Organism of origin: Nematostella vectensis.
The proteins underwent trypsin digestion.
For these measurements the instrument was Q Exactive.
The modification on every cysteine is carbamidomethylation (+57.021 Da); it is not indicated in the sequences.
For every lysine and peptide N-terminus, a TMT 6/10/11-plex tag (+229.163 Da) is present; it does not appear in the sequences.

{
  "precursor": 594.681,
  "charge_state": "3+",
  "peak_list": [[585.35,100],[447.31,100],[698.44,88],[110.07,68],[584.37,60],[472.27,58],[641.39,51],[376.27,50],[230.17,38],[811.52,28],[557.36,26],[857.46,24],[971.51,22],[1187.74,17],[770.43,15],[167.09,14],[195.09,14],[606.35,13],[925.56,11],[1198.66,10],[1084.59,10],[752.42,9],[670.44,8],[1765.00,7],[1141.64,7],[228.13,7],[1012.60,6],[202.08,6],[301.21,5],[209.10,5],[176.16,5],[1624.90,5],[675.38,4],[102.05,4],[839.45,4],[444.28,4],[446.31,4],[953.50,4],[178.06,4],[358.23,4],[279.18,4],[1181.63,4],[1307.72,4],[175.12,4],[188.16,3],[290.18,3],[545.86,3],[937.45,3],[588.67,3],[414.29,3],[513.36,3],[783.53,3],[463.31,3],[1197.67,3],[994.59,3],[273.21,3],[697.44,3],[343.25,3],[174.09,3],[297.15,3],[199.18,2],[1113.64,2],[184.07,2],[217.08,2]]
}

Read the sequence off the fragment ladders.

Neutral precursor mass: 1781.021 Da, from m/z 594.681 at charge 3+.

y ions in order from the C-terminus, measured from water plus a proton (19.018):
y1 376.27: +357.25 = K(+229.16)
y2 447.31: +71.04 = A
y3 584.37: +137.06 = H
y4 641.39: +57.02 = G
y5 770.43: +129.04 = E
y6 857.46: +87.03 = S
y7 971.51: +114.05 = N
y8 1084.59: +113.08 = L/I
y9 1197.67: +113.08 = L/I
Delta (MH+ - last y): 584.36 = unidentified residues

b ions read from the N-terminal end; the starting point is a proton (1.007):
b1 301.21: +300.20 = A with the terminal +229.16
b2 358.23: +57.02 = G
b3 472.27: +114.04 = N
b4 585.35: +113.08 = L/I
b5 698.44: +113.09 = L/I
b6 811.52: +113.08 = L/I
b7 925.56: +114.04 = N
b8 1012.60: +87.04 = S
b9 1141.64: +129.04 = E
b10 1198.66: +57.02 = G
From the last b ion to the whole peptide (MH+, less water): 565.36 = unidentified residues

This spectrum was matched to AGNILLNSEGHAK, which has a computed mass of 1781.020 Da. These steps cannot tell L from I.

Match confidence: 99%
Fragment annotation: b4 (585.35); y2 (447.31); b5 (698.44); imm H (110.07); y3 (584.37); b3 (472.27); y4 (641.39); y1 (376.27); whole tag (230.17); b6 (811.52); a4 (557.36); y6 (857.46); y7 (971.51); y5 (770.43); int(GH-CO) (167.09); int(GH) (195.09); b7 (925.56); b10 (1198.66); y8 (1084.59); y5-H2O (752.42); a5 (670.44); b9 (1141.64); int(NI) (228.13); b8 (1012.60); int(NS) (202.08); b1 (301.21); int(HA) (209.10); imm E (102.05); y6-H2O (839.45); a3 (444.28); y7-H2O (953.50); b2 (358.23); b10-NH3 (1181.63); p-H2O^3+ (588.67); a6 (783.53); y9 (1197.67); b8-H2O (994.59); a1 (273.21); int(NS-CO) (174.09); a9 (1113.64); int(NS-H2O) (184.07); int(SE) (217.08)